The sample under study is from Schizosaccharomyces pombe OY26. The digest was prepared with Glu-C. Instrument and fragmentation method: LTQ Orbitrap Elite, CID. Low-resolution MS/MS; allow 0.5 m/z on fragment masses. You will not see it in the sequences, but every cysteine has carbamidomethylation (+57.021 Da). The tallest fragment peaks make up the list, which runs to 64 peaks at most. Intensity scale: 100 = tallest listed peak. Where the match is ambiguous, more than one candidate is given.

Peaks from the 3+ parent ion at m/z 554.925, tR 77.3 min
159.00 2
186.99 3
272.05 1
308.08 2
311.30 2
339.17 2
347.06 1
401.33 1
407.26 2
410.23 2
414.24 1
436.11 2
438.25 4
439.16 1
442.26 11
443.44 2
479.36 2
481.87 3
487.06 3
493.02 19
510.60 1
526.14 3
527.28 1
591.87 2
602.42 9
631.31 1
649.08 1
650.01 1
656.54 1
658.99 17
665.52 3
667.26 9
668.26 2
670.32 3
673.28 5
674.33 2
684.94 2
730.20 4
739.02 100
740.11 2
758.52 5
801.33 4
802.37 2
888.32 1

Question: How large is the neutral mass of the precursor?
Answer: 1661.753 Da, which is the difference m/z − 1.00728 multiplied by 3.

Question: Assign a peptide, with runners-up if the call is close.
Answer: SVCIDRCVSKYFE 99%

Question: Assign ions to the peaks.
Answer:
y5 673.28
y9(2+) 602.42
y10(2+) 658.99
y11(2+) 739.02
y11(3+) 493.02
y12(3+) 526.14
b2 186.99
b12(2+) 758.52
b4-H2O 442.26
a2 159.00
b4-H2O 13C 443.44
y5 13C 674.33

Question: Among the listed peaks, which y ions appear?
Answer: y5, y9, y10, y11 and y12.

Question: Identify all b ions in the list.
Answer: b2 and b12.